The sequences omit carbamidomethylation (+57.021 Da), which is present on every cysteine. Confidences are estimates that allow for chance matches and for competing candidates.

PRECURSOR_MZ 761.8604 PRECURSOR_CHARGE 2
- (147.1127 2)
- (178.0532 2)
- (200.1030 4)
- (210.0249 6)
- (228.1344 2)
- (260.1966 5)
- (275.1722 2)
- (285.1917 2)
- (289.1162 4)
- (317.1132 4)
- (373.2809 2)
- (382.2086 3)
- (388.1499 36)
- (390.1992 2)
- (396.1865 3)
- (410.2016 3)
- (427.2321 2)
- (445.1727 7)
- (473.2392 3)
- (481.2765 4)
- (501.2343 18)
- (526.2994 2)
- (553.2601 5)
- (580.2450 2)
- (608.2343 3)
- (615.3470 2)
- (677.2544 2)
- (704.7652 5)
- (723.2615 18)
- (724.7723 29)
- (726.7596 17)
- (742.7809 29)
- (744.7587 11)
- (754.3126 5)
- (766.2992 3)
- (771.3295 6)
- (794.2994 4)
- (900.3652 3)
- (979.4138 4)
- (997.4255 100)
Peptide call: AGALNVPEW[Dioxidation]YDAGK 90%
Modifications: dioxidation on W9
Formula: C68H99N17O23
Calculated monoisotopic mass: 1521.7100 Da
Mass error: -2.4 ppm
Intensity explained: 47%
Bonds covered: 9 of 13
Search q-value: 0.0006
Protein's organism: Chlamydomonas reinhardtii
Measured neutral mass: 1521.706 Da
Peak identities: y1 (147.1127); b3 (200.1030); y3 (275.1722); y4 (390.1992); b5-NH3 (410.2016); b5 (427.2321); int(PEW[Dioxidation]) (445.1727); b6 (526.2994); y5 (553.2601); int(PEW[Dioxidation]Y) (608.2343); int(PEW[Dioxidation]YD) (723.2615); y6-NH3 (754.3126); y6 (771.3295); int(PEW[Dioxidation]YDA) (794.2994); y7 (900.3652); y8-H2O (979.4138); y8 (997.4255)

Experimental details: Sampled organism(s): Chlamydomonas reinhardtii. Digestion protease: trypsin. Measurements were performed with Q Exactive HF as the instrument.